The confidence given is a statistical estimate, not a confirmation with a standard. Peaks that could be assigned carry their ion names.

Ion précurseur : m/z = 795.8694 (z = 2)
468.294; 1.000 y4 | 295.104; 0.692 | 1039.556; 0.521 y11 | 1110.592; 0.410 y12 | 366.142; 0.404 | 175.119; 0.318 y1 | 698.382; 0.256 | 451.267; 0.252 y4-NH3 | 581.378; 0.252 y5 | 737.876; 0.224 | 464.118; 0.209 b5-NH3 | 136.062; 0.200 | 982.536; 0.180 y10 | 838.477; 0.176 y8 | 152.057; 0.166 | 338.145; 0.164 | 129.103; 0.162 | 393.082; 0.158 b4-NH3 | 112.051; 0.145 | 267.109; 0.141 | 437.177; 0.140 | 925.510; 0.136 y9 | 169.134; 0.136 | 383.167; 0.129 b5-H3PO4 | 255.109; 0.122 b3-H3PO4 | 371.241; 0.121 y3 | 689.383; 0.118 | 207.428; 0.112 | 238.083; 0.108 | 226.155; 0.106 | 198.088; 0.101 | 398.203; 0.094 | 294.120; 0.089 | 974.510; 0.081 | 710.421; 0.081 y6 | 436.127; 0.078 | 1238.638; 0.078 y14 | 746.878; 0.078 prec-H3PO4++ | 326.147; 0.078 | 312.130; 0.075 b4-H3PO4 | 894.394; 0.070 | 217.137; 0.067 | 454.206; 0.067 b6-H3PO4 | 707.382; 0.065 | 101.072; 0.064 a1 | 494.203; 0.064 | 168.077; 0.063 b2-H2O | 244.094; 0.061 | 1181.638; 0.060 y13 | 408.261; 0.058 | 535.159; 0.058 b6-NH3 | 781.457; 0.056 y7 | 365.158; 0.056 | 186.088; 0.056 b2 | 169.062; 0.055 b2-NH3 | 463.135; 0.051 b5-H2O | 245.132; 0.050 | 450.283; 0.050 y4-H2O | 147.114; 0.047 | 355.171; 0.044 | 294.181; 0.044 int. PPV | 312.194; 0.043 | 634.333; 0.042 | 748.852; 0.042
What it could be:
  QGS(ph)GAAGGSGAELPPVR - very high
PTMs: phosphorylation on S3
Chemical formula: C62H104N21O26P
Precursor error: +2.7 ppm
Protein match: Pre-mRNA polyadenylation factor fip-1 (fip-1, Q7SAX8)
Position in protein: 161-177
Taxon: Neurospora crassa
Measured neutral mass: 1589.724 Da
Residues the ladder does not order: Q1-G2, P15-V16

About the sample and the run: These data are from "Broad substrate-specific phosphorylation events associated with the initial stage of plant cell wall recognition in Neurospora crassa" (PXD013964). The biological source of the sample is Neurospora crassa. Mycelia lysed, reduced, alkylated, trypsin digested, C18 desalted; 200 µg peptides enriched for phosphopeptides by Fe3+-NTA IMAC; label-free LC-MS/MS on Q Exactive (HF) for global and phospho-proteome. Experimental condition: strain: FGSC 2489; genotype: wild type; medium: Vogel's salts, pre-grown on 2% sucrose; treatment: D-xylose; dose: 2 mM; time: 2 minute; extract: IMAC phosphopeptide enrichment. Cleavage enzyme: trypsin.